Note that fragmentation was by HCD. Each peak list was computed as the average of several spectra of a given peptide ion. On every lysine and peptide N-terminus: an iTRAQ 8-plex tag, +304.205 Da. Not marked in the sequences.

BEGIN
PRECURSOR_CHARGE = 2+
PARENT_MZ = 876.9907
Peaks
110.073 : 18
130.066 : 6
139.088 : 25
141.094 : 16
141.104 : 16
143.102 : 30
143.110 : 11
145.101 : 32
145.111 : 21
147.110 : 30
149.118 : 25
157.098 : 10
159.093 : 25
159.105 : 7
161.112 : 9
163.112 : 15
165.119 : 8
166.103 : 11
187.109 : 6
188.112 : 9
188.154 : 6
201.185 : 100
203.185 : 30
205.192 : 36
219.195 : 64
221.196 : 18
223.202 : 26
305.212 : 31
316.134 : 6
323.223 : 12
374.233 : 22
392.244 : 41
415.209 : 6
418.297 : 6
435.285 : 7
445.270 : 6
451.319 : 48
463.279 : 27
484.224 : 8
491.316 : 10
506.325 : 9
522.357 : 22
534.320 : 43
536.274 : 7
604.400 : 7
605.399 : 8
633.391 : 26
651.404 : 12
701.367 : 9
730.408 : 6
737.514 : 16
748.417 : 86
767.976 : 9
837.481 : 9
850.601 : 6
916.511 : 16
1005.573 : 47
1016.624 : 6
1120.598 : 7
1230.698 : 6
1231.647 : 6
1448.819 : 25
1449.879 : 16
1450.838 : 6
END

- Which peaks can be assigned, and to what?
  451.319 [y1], 522.357 [y2], 651.404 [y3], 837.481 [y4], 1005.573 [y6], 1120.598 [y7], 392.244 [b1], 463.279 [b2], 534.320 [b3], 633.391 [b4], 748.417 [b5], 916.511 [b7], 1231.647 [b9], 445.270 [b2-H2O], 730.408 [b5-H2O], 435.285 [a2], 506.325 [a3], 605.399 [a4], 484.224 [int(PAWE)], 159.093 [imm W], 305.212 [whole tag]

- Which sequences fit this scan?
  SAAVDPAWEAK, secure, 99%

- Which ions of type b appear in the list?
  b1, b2, b3, b4, b5, b7 and b9.